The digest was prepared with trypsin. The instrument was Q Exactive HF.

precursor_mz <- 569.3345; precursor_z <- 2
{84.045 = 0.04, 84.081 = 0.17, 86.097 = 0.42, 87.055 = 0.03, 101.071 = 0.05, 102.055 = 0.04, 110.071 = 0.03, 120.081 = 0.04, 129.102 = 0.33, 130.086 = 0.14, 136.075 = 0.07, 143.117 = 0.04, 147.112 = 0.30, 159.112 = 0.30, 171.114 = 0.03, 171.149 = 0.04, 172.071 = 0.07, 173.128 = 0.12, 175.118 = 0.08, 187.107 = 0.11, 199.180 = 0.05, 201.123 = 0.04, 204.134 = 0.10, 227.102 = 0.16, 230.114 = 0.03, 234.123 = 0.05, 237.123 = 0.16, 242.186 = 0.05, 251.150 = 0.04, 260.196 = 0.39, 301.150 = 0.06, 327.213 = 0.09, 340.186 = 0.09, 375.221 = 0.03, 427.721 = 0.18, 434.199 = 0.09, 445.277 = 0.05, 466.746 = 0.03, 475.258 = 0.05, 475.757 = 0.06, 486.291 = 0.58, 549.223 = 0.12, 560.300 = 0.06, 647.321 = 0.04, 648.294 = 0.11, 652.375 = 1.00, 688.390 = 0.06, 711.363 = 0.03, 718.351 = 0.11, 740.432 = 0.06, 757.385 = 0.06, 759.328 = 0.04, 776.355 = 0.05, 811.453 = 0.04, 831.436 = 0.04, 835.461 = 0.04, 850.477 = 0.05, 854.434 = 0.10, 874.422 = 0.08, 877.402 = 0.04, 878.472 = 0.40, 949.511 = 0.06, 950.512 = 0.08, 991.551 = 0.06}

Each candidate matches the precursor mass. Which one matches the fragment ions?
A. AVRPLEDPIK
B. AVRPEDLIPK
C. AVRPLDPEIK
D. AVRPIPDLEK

The peptide is AVRPLDPEIK (C). The b and y ion matches total 7 for A, 5 for B, 10 for C and 6 for D.

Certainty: secure
Peaks accounted for: 84.045 (E-H2O immonium), 84.081 (K-NH3 immonium), 86.097 (L/I immonium), 102.055 (E immonium), 129.102 (y1-H2O), 130.086 (y1-NH3), 143.117 (a2), 147.112 (y1), 171.114 (b2), 227.102 (int(PE)), 242.186 (y2-H2O), 260.196 (y2), 327.213 (b3), 340.186 (int(PEI)), 375.221 (b7++), 486.291 (y4), 652.375 (b6), 811.453 (y7), 850.477 (a8), 878.472 (b8), 991.551 (b9)